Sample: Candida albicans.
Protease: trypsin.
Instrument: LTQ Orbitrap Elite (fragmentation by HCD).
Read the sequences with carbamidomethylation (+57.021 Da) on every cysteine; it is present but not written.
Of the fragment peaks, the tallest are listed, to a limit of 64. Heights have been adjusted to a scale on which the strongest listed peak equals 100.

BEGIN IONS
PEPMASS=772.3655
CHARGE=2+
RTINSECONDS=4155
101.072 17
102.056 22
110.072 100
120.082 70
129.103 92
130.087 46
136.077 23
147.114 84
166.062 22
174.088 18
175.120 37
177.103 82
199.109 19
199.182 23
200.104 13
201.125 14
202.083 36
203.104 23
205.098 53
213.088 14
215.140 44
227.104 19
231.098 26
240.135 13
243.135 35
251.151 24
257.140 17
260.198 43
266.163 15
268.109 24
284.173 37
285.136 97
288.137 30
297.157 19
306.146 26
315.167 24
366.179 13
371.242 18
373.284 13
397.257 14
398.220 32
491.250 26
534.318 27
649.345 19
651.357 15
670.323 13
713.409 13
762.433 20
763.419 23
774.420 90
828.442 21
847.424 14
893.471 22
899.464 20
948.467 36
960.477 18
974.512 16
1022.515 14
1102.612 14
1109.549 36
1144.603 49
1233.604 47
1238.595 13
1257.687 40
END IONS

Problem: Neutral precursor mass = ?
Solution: 1542.716 Da, the result of (m/z minus 1.00728) times 2.

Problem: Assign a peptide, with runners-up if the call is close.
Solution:
1. GFTESEMLDHLHK: 99%

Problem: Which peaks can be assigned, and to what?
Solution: imm E = 102.056, imm H = 110.072, imm F = 120.082, y1-H2O = 129.103, y1-NH3 = 130.087, y1 = 147.114, a2 = 177.103, b2 = 205.098, y2-H2O = 266.163, y2 = 284.173, b3-H2O = 288.137, b3 = 306.146, int. LDH = 366.179, y3 = 397.257, y4 = 534.318, y5 = 649.345, y11^2+ = 670.323, y6 = 762.433, y7 = 893.471, y8 = 1022.515, y9 = 1109.549, y10 = 1238.595